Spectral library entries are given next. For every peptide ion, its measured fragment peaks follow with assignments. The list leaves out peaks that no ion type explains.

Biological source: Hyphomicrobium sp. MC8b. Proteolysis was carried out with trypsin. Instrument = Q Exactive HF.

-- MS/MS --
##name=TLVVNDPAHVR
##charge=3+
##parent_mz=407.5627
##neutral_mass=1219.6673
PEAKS
808.406 <9> <y7>
694.355 <2> <y6>
579.335 <69> <y5>
562.308 <6> <y5-NH3>
482.283 <9> <y4>
411.243 <9> <y3>
405.222 <2> <PAHV internal>
394.219 <2> <y3-NH3>
306.155 <6> <PAH internal>
290.171 <10> <y5^2>
274.187 <3> <y2>
230.077 <5> <ND internal>
215.139 <14> <b2>
214.118 <3> <VN internal>
213.158 <2> <LV internal>
206.126 <2> <y3^2>
199.144 <8> <VV internal>
187.144 <100> <a2>
185.165 <7> <LV-CO internal>
175.119 <17> <y1>
171.149 <33> <VV-CO internal>
169.097 <5> <PA internal>
158.092 <2> <y1-NH3>
141.103 <2> <PA-CO internal>
110.071 <13> <H immonium>
87.056 <2> <N immonium>
86.097 <25> <L/I immonium>
Match probability: 99%